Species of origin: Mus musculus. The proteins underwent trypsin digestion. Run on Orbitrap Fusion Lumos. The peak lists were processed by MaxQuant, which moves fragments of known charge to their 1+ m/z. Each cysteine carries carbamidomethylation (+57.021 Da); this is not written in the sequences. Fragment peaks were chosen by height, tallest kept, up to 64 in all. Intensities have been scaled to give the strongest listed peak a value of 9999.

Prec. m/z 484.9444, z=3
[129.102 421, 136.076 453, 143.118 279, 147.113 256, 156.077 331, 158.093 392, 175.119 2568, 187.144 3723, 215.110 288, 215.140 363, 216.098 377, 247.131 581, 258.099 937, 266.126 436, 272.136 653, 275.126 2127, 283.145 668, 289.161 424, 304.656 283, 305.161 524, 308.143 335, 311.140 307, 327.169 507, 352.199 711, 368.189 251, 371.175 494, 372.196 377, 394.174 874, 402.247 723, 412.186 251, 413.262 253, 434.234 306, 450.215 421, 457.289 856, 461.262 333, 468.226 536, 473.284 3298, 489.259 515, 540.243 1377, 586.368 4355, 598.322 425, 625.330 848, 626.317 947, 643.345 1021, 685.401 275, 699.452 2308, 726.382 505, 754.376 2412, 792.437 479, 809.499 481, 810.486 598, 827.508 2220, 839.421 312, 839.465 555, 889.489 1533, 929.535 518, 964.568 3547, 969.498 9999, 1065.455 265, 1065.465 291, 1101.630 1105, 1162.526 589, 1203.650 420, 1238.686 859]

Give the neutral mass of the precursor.
First m/z − 1.00728, then × 3: 1451.811 Da.

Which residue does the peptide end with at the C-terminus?
Arginine, R.

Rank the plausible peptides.
TIHHHQILAINR [0.99]

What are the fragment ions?
175.119: y1 +R, 289.161: y2 +N, 402.247: y3 +I, 473.284: y4 +A, 586.368: y5 +L, 699.452: y6 +I, 827.508: y7 +Q, 964.568: y8 +H, 1101.630: y9 +H, 1238.686: y10 +H, 215.140: b2 +TI, 352.199: b3 +H, 489.259: b4 +H, 626.317: b5 +H, 754.376: b6 +Q, 434.234: b7²⁺ +I, 158.093: y1-NH3, 272.136: y2-NH3, 810.486: y7-NH3, 304.656: b5-H2O²⁺, 187.144: a2, 461.262: a4, 598.322: a5, 726.382: a6, 247.131: internal HH-CO, 266.126: internal HQ, 275.126: internal HH, 412.186: internal HHH, 540.243: internal HHHQ

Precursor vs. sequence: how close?
That is an error of +0.3 ppm, since the calculated m/z is 484.9443.

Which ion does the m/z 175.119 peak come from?
For m/z 175.119, the assignment is y1: the last residue (R), charge 1+.

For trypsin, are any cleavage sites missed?
Zero.

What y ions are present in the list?
y1, y2, y3, y4, y5, y6, y7, y8, y9 and y10.